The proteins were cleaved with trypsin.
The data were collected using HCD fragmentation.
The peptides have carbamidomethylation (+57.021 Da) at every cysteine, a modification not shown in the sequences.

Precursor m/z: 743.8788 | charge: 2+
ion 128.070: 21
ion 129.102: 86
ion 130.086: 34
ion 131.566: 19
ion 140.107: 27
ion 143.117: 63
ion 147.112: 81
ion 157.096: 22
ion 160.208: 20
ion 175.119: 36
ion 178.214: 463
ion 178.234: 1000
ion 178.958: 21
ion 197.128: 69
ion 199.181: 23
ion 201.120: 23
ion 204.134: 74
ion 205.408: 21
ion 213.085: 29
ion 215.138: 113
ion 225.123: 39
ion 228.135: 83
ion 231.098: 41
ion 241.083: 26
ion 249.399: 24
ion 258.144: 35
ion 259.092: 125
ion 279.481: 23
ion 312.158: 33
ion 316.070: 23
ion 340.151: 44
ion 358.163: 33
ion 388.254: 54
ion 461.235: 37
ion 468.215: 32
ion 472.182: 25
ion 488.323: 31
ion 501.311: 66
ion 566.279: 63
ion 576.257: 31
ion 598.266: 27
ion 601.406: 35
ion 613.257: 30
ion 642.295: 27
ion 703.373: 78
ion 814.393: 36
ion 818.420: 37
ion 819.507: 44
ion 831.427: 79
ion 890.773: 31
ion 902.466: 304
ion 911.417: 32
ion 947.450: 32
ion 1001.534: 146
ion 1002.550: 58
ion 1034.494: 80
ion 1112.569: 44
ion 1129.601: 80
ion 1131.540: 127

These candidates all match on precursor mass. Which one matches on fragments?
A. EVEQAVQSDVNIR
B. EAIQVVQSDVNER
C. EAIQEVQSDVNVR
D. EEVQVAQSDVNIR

Choice D (EEVQVAQSDVNIR).

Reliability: 99%
Peak assignments: 175.119 [y1], 501.311 [y4], 703.373 [y6], 831.427 [y7], 902.466 [y8], 1001.534 [y9], 1129.601 [y10], 259.092 [b2], 358.163 [b3], 814.393 [y7-NH3], 1112.569 [y10-NH3], 241.083 [b2-H2O], 340.151 [b3-H2O], 468.215 [b4-H2O], 231.098 [a2]